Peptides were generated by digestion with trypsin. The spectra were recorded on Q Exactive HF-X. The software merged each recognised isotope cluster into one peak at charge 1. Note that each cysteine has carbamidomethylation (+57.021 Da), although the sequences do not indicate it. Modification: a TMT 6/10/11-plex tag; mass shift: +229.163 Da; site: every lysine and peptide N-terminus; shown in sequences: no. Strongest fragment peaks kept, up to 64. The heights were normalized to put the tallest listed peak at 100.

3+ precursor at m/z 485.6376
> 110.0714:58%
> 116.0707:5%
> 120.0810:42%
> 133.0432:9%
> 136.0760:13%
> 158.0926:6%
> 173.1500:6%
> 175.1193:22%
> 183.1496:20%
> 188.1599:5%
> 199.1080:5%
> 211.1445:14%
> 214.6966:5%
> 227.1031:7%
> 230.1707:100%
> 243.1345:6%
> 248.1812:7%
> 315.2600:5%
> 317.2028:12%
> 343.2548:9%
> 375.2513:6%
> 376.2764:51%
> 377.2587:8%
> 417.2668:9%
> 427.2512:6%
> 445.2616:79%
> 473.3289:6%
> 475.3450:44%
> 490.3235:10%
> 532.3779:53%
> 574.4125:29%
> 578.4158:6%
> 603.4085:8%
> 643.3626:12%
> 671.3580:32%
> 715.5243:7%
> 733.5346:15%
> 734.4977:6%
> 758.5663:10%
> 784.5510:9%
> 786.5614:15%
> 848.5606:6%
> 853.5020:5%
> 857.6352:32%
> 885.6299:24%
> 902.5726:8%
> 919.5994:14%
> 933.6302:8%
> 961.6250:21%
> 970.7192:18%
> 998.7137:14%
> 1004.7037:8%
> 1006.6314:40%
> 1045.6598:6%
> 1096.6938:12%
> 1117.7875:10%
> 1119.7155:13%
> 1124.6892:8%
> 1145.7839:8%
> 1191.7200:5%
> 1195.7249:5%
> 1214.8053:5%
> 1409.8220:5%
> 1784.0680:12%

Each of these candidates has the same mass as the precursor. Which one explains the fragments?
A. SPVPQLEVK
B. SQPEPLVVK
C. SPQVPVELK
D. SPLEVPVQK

The answer is B. Looking at matched b and y ions, we get 3 for A, 7 for B, 2 for C and 3 for D.

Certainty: 99%
Peaks accounted for: 230.1707: cleaved tag, 317.2028: b1, 376.2764: y1, 417.2668: a2, 427.2512: b2-H2O, 445.2616: b2, 475.3450: y2, 574.4125: y3, 643.3626: a4, 671.3580: b4, 784.5510: y5